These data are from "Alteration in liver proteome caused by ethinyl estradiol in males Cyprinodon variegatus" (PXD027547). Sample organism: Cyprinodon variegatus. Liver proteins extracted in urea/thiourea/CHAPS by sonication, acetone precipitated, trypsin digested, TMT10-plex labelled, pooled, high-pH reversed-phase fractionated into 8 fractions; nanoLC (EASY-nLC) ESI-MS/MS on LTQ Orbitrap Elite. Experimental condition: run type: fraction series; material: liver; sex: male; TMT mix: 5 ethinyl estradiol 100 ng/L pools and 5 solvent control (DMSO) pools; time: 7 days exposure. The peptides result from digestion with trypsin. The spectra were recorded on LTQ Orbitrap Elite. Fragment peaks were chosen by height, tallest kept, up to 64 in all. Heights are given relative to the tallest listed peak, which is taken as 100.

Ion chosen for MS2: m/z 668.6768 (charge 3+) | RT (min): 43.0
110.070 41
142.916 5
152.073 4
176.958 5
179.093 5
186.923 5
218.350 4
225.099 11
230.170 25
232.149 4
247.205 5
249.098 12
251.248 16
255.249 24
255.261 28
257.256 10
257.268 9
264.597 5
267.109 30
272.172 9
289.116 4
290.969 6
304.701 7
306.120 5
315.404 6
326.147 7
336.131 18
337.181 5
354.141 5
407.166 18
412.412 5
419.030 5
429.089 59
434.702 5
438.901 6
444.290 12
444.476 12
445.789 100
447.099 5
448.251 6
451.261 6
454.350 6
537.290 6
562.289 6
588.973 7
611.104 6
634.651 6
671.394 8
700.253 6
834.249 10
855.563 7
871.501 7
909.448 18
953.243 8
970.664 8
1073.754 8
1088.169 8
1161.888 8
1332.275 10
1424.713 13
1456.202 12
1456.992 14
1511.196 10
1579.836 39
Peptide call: (ac)-SHSAPSEK(tmt)PSNPQNPR
Confidence: fairly confident
Other candidates: nothing close
Modifications: acetylation on the N-terminus and a TMT 6/10/11-plex tag on K8
Formula: C81[13C]4H135N26[15N]O29
Calculated monoisotopic mass: 2003.0024 Da
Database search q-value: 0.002
Measured neutral mass: 2003.009 Da
Peak labels: H immonium at 110.070; tag ion at 230.170; b2-H2O at 249.098; b2 at 267.109; y2 at 272.172; a3 at 326.147; b3-H2O at 336.131; b3 at 354.141; b4-H2O at 407.166; PSEK(tmt) internal at 671.394; y8 at 909.448; y12 at 1579.836